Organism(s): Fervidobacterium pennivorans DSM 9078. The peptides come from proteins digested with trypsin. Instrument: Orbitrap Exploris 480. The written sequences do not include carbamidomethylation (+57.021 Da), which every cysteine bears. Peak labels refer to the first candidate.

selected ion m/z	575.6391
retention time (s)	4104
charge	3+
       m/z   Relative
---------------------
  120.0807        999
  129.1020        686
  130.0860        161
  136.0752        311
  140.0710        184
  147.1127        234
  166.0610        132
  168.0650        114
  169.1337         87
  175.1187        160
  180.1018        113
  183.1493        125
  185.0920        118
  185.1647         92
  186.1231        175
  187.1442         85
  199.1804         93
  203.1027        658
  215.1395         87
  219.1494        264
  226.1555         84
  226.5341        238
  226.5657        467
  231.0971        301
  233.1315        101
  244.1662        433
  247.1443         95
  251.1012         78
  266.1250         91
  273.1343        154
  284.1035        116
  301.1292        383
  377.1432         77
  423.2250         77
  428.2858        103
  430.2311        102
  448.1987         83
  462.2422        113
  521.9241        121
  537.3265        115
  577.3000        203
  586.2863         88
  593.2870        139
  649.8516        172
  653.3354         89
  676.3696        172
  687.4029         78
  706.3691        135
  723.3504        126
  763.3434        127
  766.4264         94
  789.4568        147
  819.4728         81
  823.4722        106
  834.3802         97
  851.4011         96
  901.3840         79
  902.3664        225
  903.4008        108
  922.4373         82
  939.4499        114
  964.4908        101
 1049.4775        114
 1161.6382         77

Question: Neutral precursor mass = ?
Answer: It comes to 1723.895 Da, via (m/z − 1.00728) × 3.

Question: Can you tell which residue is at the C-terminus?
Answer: Lysine, i.e. K.

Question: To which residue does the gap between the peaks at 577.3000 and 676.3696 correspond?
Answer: Delta = 99.0696; match: valine (V) (residue mass 99.0684).

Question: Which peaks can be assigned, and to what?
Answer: 147.1127: y(1) +K | 244.1662: y(2) +P | 430.2311: y(4) +GE | 577.3000: y(5) +F | 676.3696: y(6) +V | 789.4568: y(7) +I | 1161.6382: y(10) +QMI | 649.8516: y(11)++ +H | 231.0971: b(2) +TE | 129.1020: y(1)-H2O | 130.0860: y(1)-NH3 | 226.1555: y(2)-H2O | 203.1027: a(2) | 593.2870: PVHQM internal | 706.3691: PVHQMI internal | 120.0807: Imm-F

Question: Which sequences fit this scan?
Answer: TEPVHQMIIVFGEPK
ID confidence: 99%
Apparently also in the isolation window: YHFSEVLQHYFEK (3+, m/z 576.28): 301.1292: b(2) | 423.2250: y(3) | 448.1987: b(3) | 586.2863: y(4) | 723.3504: y(5) | 763.3434: b(6) | 964.4908: y(7)